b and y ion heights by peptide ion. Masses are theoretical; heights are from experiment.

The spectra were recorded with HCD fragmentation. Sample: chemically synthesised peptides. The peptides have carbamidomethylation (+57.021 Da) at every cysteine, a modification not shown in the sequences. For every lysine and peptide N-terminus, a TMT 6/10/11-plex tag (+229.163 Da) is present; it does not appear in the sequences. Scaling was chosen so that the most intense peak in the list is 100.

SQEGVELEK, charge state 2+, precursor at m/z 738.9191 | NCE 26
317.202 / 43 <b(1)>
376.276 / 100 <y(1)>
445.261 / 33 <b(2)>
505.318 / 34 <y(2)>
574.303 / 77 <b(3)>
580.822 / 2 <y(8)²⁺>
618.402 / 60 <y(3)>
631.325 / 22 <b(4)>
747.445 / 45 <y(4)>
846.513 / 12 <y(5)>
859.436 / 52 <b(6)>
903.535 / 64 <y(6)>
972.520 / 21 <b(7)>
1032.578 / 23 <y(7)>
1101.562 / 41 <b(8)>
1160.636 / 17 <y(8)>

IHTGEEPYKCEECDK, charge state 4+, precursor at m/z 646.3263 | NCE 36
240.660 / 16 <b(2)²⁺>
291.184 / 15 <b(3)²⁺>
319.695 / 19 <b(4)²⁺>
326.170 / 3 <y(3)²⁺>
343.254 / 22 <b(1)>
376.276 / 34 <y(1)>
384.216 / 50 <b(5)²⁺>
448.737 / 44 <b(6)²⁺>
480.313 / 38 <b(2)>
491.303 / 21 <y(2)>
497.264 / 13 <b(7)²⁺>
505.285 / 3 <b(9)³⁺>
558.629 / 2 <b(10)³⁺>
562.946 / 25 <y(9)³⁺>
581.361 / 9 <b(3)>
601.643 / 1 <b(11)³⁺>
638.382 / 8 <b(4)>
644.657 / 1 <b(12)³⁺>
651.333 / 30 <y(3)>
713.857 / 30 <y(7)²⁺>
757.424 / 7 <b(9)²⁺>
767.425 / 21 <b(5)>
780.376 / 21 <y(4)>
795.389 / 24 <y(8)²⁺>
837.440 / 2 <b(10)²⁺>
843.915 / 100 <y(9)²⁺>
896.468 / 26 <b(6)>
901.961 / 2 <b(11)²⁺>
908.437 / 12 <y(10)²⁺>
909.419 / 11 <y(5)>
966.482 / 2 <b(12)²⁺>
972.958 / 4 <y(11)²⁺>
1001.469 / 7 <y(12)²⁺>
1051.992 / 2 <y(13)²⁺>
1069.449 / 11 <y(6)>

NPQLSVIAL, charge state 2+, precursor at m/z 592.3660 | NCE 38
132.102 / 21 <y(1)>
203.139 / 29 <y(2)>
316.223 / 5 <y(3)>
344.213 / 53 <b(1)>
441.266 / 4 <b(2)>
569.324 / 62 <b(3)>
682.409 / 34 <b(4)>
769.441 / 100 <b(5)>
840.519 / 18 <y(8)>
868.509 / 91 <b(6)>
981.593 / 11 <b(7)>
1052.630 / 2 <b(8)>

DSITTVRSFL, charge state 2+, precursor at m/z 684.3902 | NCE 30
132.102 / 4 <y(1)>
279.170 / 21 <y(2)>
345.197 / 100 <b(1)>
366.202 / 4 <y(3)>
432.229 / 34 <b(2)>
501.793 / 100 <b(7)²⁺>
522.303 / 9 <y(4)>
545.313 / 68 <b(3)>
618.843 / 38 <b(9)²⁺>
621.372 / 6 <y(5)>
646.361 / 21 <b(4)>
722.420 / 6 <y(6)>
747.409 / 23 <b(5)>
823.467 / 15 <y(7)>
846.477 / 11 <b(6)>
936.551 / 6 <y(8)>
1023.583 / 30 <y(9)>

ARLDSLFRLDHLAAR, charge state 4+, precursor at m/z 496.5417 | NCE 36
175.119 / 25 <y(1)>
229.158 / 10 <b(2)²⁺>
246.156 / 4 <y(2)>
284.172 / 5 <y(5)²⁺>
285.700 / 1 <b(3)²⁺>
301.207 / 4 <b(1)>
317.193 / 18 <y(3)>
343.213 / 63 <b(4)²⁺>
386.729 / 3 <b(5)²⁺>
396.907 / 10 <b(8)³⁺>
430.277 / 19 <y(4)>
434.601 / 2 <b(9)³⁺>
443.271 / 5 <b(6)²⁺>
457.308 / 2 <b(2)>
472.944 / 100 <b(10)³⁺>
516.806 / 2 <b(7)²⁺>
518.630 / 12 <b(11)³⁺>
549.812 / 5 <y(9)²⁺>
556.325 / 9 <b(12)³⁺>
567.336 / 59 <y(5)>
580.004 / 5 <b(13)³⁺>
594.856 / 2 <b(8)²⁺>
603.683 / 5 <b(14)³⁺>
606.354 / 9 <y(10)²⁺>
649.870 / 21 <y(11)²⁺>
682.363 / 4 <y(6)>
707.383 / 4 <y(12)²⁺>
708.912 / 6 <b(10)²⁺>
777.441 / 4 <b(11)²⁺>
795.447 / 4 <y(7)>
951.548 / 6 <y(8)>

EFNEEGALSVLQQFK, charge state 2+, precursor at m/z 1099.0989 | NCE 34
359.213 / 93 <b(1)>
376.276 / 100 <y(1)>
506.281 / 43 <b(2)>
523.344 / 96 <y(2)>
620.324 / 37 <b(3)>
651.403 / 81 <y(3)>
749.367 / 72 <b(4)>
779.461 / 74 <y(4)>
878.409 / 84 <b(5)>
892.545 / 90 <y(5)>
935.431 / 37 <b(6)>
991.614 / 29 <y(6)>
1006.468 / 90 <b(7)>
1078.646 / 75 <y(7)>
1119.552 / 67 <b(8)>
1191.730 / 38 <y(8)>
1206.584 / 54 <b(9)>
1262.767 / 14 <y(9)>
1305.652 / 36 <b(10)>
1319.788 / 49 <y(10)>
1418.736 / 37 <b(11)>
1448.831 / 25 <y(11)>
1546.795 / 22 <b(12)>
1577.874 / 9 <y(12)>
1674.854 / 13 <b(13)>
1691.917 / 8 <y(13)>
1838.985 / 6 <y(14)>